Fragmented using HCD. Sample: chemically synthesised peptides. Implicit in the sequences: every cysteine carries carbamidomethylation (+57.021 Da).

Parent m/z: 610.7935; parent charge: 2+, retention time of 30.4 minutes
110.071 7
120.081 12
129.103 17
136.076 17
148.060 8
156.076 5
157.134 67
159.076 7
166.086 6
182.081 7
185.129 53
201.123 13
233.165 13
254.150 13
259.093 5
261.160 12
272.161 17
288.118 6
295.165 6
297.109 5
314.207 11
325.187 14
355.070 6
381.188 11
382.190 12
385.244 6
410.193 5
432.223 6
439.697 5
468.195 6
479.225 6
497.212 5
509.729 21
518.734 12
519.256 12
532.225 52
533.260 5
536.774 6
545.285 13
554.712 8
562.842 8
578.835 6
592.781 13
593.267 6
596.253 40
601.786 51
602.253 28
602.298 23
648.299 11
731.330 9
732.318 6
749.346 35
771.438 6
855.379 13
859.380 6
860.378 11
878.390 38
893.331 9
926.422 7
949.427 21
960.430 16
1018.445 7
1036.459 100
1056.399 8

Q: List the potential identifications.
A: ALSAETESHIY
How sure: very strong

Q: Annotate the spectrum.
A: y1 182.081, y2 295.165, y3 432.223, y4 519.256, y5 648.299, y6 749.346, y7 878.390, y7^2 439.697, y8 949.427, y9 1036.459, y9^2 518.734, b2 185.129, b3 272.161, b9 926.422, y6-18 731.330, y7-18 860.378, y9-18 1018.445, y9-18^2 509.729, b3-18 254.150, b4-18 325.187, a2 157.134, prec-18^2 601.786, int. SA 159.076, int. LS 201.123, int. SAE 288.118, imm(H) 110.071, imm(Y) 136.076

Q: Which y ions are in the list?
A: y1, y2, y3, y4, y5, y6, y7, y8 and y9.

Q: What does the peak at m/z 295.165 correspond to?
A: Assignment for m/z 295.165: y2, i.e. the last 2 residues (IY), charge 1+.

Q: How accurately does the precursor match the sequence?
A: m/z calculated: 610.7933. Resulting error: +0.3 ppm.

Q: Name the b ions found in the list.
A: b2, b3 and b9.